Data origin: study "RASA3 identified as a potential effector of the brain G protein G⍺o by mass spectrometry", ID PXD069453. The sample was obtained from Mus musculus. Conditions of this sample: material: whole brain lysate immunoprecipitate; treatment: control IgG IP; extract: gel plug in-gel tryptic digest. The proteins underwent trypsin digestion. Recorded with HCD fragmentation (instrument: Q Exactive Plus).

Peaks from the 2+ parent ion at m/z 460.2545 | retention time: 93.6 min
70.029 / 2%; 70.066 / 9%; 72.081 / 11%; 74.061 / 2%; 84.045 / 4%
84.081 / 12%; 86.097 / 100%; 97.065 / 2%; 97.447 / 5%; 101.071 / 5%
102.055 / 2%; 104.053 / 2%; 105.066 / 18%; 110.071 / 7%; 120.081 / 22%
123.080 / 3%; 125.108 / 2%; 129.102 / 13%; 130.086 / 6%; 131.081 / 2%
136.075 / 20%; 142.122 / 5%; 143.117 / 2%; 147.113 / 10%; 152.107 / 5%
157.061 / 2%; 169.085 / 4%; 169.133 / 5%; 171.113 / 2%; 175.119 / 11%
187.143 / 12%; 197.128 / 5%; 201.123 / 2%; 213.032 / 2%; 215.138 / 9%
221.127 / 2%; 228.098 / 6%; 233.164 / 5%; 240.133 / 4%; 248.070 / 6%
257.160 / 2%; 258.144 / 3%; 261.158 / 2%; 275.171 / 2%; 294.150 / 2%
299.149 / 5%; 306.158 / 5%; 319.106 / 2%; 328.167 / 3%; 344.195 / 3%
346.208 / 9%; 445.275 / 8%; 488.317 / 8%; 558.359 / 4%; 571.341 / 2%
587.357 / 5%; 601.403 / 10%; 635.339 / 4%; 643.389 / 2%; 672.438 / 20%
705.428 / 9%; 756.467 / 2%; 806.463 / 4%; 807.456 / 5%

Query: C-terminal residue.
Residue: arginine (R).

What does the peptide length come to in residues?
Its length is 8 residues.

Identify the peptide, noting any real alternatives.
SC(cam)ALSLLR
Posterior probability: 95%

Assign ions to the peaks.
86.097 imm(L/I); 175.119 y1; 248.070 b2; 319.106 b3; 488.317 y4; 601.403 y5; 672.438 y6
Likely co-fragmented peptide: LTFLVAQK [z=2] - 147.113 y1; 215.138 b2; 275.171 y2; 346.208 y3; 445.275 y4; 558.359 y5; 705.428 y6